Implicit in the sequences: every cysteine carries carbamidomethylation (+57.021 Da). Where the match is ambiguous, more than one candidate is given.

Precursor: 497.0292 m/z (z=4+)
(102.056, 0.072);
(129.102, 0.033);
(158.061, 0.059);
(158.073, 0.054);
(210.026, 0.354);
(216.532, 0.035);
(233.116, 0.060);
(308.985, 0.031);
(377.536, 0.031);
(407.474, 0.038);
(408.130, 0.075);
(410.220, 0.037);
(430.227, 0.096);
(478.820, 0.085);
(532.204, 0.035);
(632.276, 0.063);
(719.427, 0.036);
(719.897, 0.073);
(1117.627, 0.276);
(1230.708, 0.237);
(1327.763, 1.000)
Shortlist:
1) SKDVVEPLLRPQWYVR: 90%
Calculated mass: 1984.0894 Da; Intensity explained: 63%; Protein: Valine--tRNA ligase (VARS1, P26640); Location: 666-681; Precursor neutral mass: 1984.088 Da
Interpreted peaks:
mz,ion
102.056,immonium E
430.227,b4
719.897,y11-H2O^2+
1117.627,y8
1230.708,y9
1327.763,y10

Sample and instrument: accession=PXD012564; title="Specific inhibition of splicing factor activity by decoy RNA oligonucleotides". The sample was sourced from Homo sapiens. Sample conditions: strain: HEK293; material: nuclear extract; extract: biotinylated RNA oligonucleotide pull-down. The enzyme used for digestion was trypsin. Which instrument? Q Exactive. The software merged each recognised isotope cluster into one peak at charge 1.